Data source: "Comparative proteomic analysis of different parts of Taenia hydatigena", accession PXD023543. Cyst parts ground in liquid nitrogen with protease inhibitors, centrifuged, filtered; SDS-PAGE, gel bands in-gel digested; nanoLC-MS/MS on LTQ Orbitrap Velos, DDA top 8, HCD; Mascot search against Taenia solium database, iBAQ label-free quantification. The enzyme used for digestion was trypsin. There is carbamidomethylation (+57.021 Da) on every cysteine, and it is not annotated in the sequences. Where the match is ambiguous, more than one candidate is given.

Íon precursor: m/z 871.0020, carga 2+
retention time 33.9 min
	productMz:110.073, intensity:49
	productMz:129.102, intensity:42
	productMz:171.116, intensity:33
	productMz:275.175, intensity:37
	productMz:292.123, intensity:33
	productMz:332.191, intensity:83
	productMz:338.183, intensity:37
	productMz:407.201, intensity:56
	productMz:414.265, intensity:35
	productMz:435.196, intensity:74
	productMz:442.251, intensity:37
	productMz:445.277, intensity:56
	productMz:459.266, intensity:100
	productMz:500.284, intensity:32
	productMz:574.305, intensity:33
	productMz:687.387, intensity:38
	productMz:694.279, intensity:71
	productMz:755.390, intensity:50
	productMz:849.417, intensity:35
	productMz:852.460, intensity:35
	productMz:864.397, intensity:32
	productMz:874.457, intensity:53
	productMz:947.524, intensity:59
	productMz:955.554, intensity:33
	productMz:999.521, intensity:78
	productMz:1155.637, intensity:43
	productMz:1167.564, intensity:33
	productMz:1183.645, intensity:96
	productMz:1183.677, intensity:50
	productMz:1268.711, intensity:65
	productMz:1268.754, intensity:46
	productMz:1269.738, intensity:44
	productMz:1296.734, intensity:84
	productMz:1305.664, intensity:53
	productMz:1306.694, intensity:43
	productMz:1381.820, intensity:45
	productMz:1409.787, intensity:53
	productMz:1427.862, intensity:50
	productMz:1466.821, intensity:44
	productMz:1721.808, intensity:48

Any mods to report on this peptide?
No, none.

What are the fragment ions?
1183.65: b11, 1296.73: b12, 332.19: y4, 999.52: b9, 445.28: y5, 1409.79: b13, 755.39: b7, 1427.86: y14, 1381.82: a13, 1466.82: b14, 129.10: y1-18, 275.18: y3, 852.46: b8

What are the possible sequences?
ALESPTRPFLAILGGAK - high

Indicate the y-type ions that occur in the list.
y3, y4, y5 and y14.

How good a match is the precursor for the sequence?
That is an error of -2.3 ppm, since the calculated m/z is 871.0040.

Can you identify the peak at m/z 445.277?
Peak m/z 445.277 -> y5: the last 5 residues (LGGAK), charge 1+.

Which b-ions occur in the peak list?
b7, b8, b9, b11, b12, b13 and b14.